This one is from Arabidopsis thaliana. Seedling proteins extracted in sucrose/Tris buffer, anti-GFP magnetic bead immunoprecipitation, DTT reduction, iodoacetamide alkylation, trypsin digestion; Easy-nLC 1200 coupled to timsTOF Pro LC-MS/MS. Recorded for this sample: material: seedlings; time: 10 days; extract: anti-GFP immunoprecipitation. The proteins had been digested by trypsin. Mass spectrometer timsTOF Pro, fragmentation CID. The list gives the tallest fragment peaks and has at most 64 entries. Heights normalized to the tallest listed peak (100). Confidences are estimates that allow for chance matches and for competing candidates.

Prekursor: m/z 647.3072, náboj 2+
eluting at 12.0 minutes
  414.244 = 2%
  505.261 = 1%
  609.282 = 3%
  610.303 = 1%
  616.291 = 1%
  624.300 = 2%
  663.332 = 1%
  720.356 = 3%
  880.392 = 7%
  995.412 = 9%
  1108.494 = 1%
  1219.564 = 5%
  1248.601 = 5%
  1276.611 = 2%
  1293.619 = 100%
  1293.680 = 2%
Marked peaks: [(505.261, "y4"), (663.332, "y6 +SA"), (720.356, "y7 +G"), (880.392, "y8 +C[Carbamidomethyl]"), (995.412, "y9 +D"), (1108.494, "y10 +I"), (414.244, "b3 +K[Carbamidomethyl]ID"), (1293.619, "precursor")]
Top hit: K[Carbamidomethyl]IDC[Carbamidomethyl]GSAC[Carbamidomethyl]VAR, probability 45% or [Carbamidomethyl]-KIDC[Carbamidomethyl]GSAC[Carbamidomethyl]VAR, probability 40%
Measured neutral mass: 1292.600 Da